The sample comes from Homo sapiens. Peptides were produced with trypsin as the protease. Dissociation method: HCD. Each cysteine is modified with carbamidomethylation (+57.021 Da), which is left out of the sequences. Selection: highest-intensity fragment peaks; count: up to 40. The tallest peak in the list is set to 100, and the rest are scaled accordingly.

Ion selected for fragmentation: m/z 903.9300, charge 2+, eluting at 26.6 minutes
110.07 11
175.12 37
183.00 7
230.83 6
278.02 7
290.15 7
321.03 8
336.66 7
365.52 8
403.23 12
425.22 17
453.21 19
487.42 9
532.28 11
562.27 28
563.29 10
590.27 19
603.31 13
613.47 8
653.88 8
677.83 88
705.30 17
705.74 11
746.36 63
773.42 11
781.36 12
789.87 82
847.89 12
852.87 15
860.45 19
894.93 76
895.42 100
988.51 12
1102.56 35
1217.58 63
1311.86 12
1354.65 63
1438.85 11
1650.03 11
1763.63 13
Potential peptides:
* IDSHHDNQSAVAELDR	99%
Modifications: none
Calculated mass: 1805.8293 Da
Cleavages seen: 13 of 15
Species: Homo sapiens
Annotation: Imm-H (110.07) | y1 (175.12) | y2 (290.15) | y3 (403.23) | a4 (425.22) | b4 (453.21) | y4 (532.28) | a5 (562.27) | b5 (590.27) | y5 (603.31) | y12++ (677.83) | b6 (705.30) | y13++ (746.36) | y7 (773.42) | y14-NH3++ (781.36) | y14++ (789.87) | y8 (860.45) | precursor-H2O++ (894.93) | precursor-NH3++ (895.42) | y9 (988.51) | y10 (1102.56) | y11 (1217.58) | y12 (1354.65)